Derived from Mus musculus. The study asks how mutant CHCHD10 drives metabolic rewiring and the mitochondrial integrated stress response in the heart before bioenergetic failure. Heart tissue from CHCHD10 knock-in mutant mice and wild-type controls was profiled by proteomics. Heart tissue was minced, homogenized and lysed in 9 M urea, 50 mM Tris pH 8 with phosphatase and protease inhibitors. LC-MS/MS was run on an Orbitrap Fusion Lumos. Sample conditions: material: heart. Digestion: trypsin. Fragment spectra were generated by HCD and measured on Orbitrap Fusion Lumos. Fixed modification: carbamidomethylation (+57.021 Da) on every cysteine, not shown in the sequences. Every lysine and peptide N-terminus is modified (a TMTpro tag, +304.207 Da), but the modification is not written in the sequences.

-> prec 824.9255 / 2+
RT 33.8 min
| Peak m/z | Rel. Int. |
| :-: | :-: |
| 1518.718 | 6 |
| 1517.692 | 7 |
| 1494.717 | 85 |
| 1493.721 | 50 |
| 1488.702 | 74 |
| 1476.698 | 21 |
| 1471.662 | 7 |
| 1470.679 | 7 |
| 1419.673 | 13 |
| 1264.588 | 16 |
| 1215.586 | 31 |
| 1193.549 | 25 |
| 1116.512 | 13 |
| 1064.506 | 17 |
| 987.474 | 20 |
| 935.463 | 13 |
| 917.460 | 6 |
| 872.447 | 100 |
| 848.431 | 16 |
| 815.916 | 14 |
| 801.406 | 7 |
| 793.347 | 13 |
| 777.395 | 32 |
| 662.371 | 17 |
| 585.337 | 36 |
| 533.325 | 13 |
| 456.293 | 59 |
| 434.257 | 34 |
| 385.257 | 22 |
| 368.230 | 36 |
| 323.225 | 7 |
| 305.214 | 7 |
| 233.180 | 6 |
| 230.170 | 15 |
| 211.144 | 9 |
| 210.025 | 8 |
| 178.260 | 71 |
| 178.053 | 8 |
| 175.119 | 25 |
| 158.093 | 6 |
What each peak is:
158.09 y1-NH3
175.12 y1
211.14 internal-PL
305.21 tag ion
368.23 y3-NH3
385.26 y3
434.26 b1
456.29 y4
533.33 b2
585.34 y5
662.37 b3
777.40 b4
801.41 y7
815.92 p-H2O²⁺
848.43 b5
872.45 y8
917.46 b6-H2O
935.46 b6
987.47 y9
1064.51 b7
1116.51 y10
1193.55 b8
1215.59 y11
1264.59 b9
First choice: EVEDASEEAPLR (prob. 0.99)
Modified residues: only the fixed ones; Error: +5.3 ppm; Bonds covered: 10 of 11; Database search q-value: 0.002; Protein match: Sarcalumenin (Srl, Q7TQ48); Residues: 21-32; Neutral mass: 1647.836 Da; Termini: one end was not made by the enzyme